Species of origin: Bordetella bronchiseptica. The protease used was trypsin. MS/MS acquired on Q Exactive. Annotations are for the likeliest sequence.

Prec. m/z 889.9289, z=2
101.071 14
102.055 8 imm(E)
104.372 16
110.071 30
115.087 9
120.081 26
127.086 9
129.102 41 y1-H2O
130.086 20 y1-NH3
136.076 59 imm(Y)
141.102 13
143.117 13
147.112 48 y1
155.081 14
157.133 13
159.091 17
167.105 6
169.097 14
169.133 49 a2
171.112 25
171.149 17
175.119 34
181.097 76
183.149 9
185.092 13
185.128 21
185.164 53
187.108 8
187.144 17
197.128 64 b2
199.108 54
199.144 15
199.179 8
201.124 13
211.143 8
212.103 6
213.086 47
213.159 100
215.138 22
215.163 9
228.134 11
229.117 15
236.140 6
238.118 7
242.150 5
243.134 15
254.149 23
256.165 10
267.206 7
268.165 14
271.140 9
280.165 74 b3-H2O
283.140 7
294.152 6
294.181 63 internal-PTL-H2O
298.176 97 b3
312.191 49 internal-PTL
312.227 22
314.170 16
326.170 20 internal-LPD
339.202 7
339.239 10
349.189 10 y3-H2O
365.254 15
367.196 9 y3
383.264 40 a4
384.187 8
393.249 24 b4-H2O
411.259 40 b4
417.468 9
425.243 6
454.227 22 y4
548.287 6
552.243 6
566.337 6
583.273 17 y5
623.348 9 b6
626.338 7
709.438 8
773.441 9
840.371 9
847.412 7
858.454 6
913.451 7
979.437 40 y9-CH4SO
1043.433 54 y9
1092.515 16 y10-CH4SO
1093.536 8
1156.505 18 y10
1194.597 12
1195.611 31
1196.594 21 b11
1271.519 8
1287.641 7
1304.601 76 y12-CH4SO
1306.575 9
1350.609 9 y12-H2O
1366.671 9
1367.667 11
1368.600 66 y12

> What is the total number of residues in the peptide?
16 residues in total.

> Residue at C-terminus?
K (lysine).

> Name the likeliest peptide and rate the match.
VPTLPDLPTM[+15.9949]DESGYK (confidence 0.99)

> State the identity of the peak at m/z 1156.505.
The ion at m/z 1156.505 is y10, corresponding to the last 10 residues (LPTMDESGYK), charge 1+.

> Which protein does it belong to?
Tripartite tricarboxylate transporter family receptor (L490_3794, A0ABR4RB56), residues 229 to 244.

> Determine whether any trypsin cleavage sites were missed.
No, none.